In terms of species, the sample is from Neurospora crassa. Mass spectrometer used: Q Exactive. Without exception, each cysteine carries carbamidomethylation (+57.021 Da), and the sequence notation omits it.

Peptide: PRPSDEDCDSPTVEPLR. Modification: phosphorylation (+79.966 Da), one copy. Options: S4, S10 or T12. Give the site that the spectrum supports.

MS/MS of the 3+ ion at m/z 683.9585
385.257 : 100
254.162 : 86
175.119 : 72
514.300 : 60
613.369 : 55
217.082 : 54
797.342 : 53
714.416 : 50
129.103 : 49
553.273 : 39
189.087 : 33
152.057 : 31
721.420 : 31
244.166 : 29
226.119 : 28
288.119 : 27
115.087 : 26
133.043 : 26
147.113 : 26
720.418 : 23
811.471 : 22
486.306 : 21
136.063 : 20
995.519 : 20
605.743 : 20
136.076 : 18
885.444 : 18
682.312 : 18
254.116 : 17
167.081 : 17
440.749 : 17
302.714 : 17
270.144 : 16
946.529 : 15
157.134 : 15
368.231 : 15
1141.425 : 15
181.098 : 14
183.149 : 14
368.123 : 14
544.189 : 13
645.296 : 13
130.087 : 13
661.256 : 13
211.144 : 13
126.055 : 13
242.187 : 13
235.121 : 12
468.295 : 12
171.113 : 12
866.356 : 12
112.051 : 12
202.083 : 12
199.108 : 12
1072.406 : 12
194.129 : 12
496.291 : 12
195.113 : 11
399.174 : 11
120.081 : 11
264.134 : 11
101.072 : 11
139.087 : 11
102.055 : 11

The ions y(6) at 714.416 and y(7) at 811.471 fit S10 and not T12. A fit to b(5) at 553.273, b(6) at 682.312 and b(7) at 797.342 is obtained with S10 and not with S4. The peptide is PRPSDEDCDS[+79.9663]PTVEPLR; the site is S10.

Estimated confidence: confident, 99%
Labelled peaks: 102.055 = imm(E) | 133.043 = imm(C(cam)) | 171.113 = int. PT-CO | 175.119 = y(1) | 181.098 = int. PT-H2O | 183.149 = int. PL-CO | 199.108 = int. PT | 211.144 = int. PL | 254.162 = b(2) | 368.231 = y(3)-NH3 | 385.257 = y(3) | 399.174 = b(7) 2+ | 440.749 = y(8)-H3PO4 2+ | 496.291 = y(4)-H2O | 514.300 = y(4) | 544.189 = int. PSDED | 553.273 = b(5) | 613.369 = y(5) | 682.312 = b(6) | 714.416 = y(6) | 797.342 = b(7) | 811.471 = y(7) | 995.519 = y(9)-H3PO4 | 1072.406 = b(9) | 1141.425 = b(10)-H3PO4